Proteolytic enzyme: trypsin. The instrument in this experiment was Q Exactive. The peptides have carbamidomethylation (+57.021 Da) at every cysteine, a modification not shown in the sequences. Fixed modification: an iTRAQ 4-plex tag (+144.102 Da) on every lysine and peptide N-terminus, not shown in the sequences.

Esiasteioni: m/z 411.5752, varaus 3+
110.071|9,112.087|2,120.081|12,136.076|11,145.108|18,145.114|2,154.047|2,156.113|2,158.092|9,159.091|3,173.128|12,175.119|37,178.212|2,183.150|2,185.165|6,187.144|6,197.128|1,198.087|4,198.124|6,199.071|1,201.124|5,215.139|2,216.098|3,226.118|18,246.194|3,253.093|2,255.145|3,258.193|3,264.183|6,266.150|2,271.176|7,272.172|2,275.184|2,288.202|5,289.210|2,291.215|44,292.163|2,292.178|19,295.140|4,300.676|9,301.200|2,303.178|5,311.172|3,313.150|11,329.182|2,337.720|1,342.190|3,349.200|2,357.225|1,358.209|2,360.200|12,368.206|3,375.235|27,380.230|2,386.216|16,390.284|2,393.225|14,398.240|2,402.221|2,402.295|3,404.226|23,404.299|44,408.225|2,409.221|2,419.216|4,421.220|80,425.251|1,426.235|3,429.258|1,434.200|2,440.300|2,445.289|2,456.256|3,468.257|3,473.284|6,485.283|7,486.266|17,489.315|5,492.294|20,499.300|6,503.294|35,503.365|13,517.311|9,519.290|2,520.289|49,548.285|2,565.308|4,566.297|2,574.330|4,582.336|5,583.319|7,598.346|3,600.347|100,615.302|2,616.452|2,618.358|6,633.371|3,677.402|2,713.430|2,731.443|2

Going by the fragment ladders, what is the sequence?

Precursor m/z = 411.5752, charge = 3+, neutral mass = 1231.704 Da.

Series: y; read from: C-terminus; start: water plus a proton (19.018):
y1 175.119: +156.101 = R
y2 288.202: +113.083 = L/I
y3 375.235: +87.033 = S
y4 503.294: +128.059 = Q
y5 600.347: +97.053 = P
y6 713.430: +113.083 = L/I
Difference between MH+ and the last y ion: 519.28 = residues left unassigned

Start at 1.007 (a proton) and follow the b series from the N-terminus:
b1 292.178: +291.171 = F with the terminal +144.10
b2 421.220: +129.042 = E
b3 520.289: +99.069 = V
b4 633.371: +113.082 = L/I

Peptide match FEVIPQSIR; calc. mass 1231.705 Da. Note that the steps do not separate L from I.

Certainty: 0.99
Identified fragments: 175.119 -> y1 +R, 288.202 -> y2 +I, 375.235 -> y3 +S, 503.294 -> y4 +Q, 600.347 -> y5 +P, 300.676 -> y5^2+, 713.430 -> y6 +I, 292.178 -> b1 +F, 421.220 -> b2 +E, 520.289 -> b3 +V, 633.371 -> b4 +I, 158.092 -> y1-NH3, 271.176 -> y2-NH3, 357.225 -> y3-H2O, 358.209 -> y3-NH3, 485.283 -> y4-H2O, 486.266 -> y4-NH3, 582.336 -> y5-H2O, 583.319 -> y5-NH3, 292.163 -> y5-NH3^2+, 398.240 -> y7-NH3^2+, 264.183 -> a1, 393.225 -> a2, 492.294 -> a3, 173.128 -> internal SI-CO, 198.087 -> internal QS-H2O, 198.124 -> internal PQ-CO, 201.124 -> internal SI, 216.098 -> internal QS, 226.118 -> internal PQ, 295.140 -> internal PQS-H2O, 311.172 -> internal QSI-H2O, 313.150 -> internal PQS, 329.182 -> internal QSI, 426.235 -> internal IPQS, 112.087 -> R-NH3 immonium, 120.081 -> F immonium, 145.108 -> intact tag